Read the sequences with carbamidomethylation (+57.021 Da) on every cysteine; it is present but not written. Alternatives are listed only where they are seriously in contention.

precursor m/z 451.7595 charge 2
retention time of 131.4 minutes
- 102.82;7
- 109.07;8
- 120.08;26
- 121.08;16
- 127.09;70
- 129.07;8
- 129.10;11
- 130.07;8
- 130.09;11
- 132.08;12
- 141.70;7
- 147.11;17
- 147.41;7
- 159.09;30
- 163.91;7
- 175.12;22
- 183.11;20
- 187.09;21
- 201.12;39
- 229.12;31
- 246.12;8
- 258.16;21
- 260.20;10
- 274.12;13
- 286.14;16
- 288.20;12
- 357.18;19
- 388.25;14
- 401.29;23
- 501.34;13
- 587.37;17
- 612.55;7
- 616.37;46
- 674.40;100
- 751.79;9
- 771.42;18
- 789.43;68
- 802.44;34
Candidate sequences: {"IDSWLLR": "near certain, 99%"}
PTMs: none | Molecular formula: C42H67N11O11 | Error: +2.5 ppm | Intensity explained: 45% | Backbone bonds with an ion: 6 of 6 | Organism: Physcomitrium patens | Order not fixed by the main ion series: none
Peak annotations:
m/z 159.09: imm W
m/z 175.12: y1
m/z 201.12: a2
m/z 229.12: b2
m/z 274.12: internal SW
m/z 288.20: y2
m/z 401.29: y3
m/z 587.37: y4
m/z 674.40: y5
m/z 771.42: y6-H2O
m/z 789.43: y6

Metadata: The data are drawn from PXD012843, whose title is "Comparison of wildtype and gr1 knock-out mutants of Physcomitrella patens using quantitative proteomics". Origin (species): Physcomitrium patens. 15N metabolic labelling of protonema, mill homogenisation, SDS extraction, FASP tryptic digestion; nanoLC C18 50 cm gradient on Q Exactive Plus, positive mode, top-12 HCD data-dependent acquisition. Recorded for this sample: material: protonema; treatment: high light; time: 1 h; mixed genotypes: wild type background (plastid roGFP2 sensor line) and gr1 knockout. Enzymatic digestion was performed using trypsin. Peptide fragmentation: HCD.